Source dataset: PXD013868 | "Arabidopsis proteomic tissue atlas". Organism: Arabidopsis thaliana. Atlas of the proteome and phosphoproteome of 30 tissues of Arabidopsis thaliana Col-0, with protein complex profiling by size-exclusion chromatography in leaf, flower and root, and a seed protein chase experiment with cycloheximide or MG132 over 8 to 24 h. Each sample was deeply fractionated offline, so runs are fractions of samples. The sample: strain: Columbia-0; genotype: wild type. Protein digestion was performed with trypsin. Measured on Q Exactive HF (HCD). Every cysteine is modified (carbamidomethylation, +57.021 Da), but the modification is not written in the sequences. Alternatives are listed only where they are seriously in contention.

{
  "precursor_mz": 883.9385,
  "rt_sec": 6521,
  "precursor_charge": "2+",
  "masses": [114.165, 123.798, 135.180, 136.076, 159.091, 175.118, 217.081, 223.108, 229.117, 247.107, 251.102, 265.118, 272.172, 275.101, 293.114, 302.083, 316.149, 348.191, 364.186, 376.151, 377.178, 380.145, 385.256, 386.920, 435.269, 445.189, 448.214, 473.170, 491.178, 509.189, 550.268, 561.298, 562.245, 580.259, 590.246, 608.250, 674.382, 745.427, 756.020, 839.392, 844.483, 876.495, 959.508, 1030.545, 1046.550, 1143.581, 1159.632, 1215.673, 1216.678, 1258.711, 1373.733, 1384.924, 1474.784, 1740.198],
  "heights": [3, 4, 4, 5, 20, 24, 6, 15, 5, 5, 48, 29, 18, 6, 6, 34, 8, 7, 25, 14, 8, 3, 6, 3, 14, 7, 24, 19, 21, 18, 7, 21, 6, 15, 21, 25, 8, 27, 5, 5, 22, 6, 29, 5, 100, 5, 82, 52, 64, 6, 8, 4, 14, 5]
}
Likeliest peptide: EYTDVISDVALLASDR, 90%
Calculated monoisotopic mass: 1765.8734 Da
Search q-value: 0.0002
From protein: Aminopeptidase P1 (APP1, F4JQH3)
Species: Arabidopsis thaliana
Precursor neutral mass: 1765.862 Da
Residues whose order the peaks leave open: E1-Y2, S14-D15
Peak assignments: 136.08 immonium Y, 175.12 y1, 217.08 int. TD, 265.12 a2, 275.10 b2-H2O, 293.11 b2, 316.15 int. TDV, 376.15 b3-H2O, 377.18 y3, 380.15 int. YTD, 448.21 y4, 491.18 b4-H2O, 509.19 b4, 561.30 y5, 580.26 a5, 590.25 b5-H2O, 608.25 b5, 674.38 y6, 745.43 y7, 844.48 y8, 959.51 y9, 1046.55 y10, 1159.63 y11, 1258.71 y12, 1373.73 y13, 1474.78 y14
Probable second peptide in the scan: SYIWPIESQYLLPR (2+), giving 251.10 b2, 272.17 y2, 364.19 b3, 385.26 y3, 550.27 b4, 876.50 y7, 1215.67 y10